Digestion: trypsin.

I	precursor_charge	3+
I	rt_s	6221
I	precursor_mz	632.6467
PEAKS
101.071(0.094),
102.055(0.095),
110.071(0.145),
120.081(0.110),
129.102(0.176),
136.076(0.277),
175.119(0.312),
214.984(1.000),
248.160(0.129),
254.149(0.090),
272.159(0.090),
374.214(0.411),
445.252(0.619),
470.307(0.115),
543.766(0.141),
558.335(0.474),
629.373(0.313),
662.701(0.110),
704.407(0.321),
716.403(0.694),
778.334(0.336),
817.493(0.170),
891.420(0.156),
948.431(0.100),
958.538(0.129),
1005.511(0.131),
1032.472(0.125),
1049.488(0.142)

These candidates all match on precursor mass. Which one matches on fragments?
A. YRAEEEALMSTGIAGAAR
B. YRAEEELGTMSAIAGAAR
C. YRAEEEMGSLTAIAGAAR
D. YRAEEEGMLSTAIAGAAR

Choose B, YRAEEELGTMSAIAGAAR.

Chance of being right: 99%
Peak identities: 102.055: immonium E, 136.076: immonium Y, 175.119: y1, 254.149: internal LGT-18, 272.159: internal LGT, 374.214: y4, 445.252: y5, 558.335: y6, 629.373: y7, 716.403: y8, 778.334: b6, 891.420: b7, 1005.511: y11, 1049.488: b9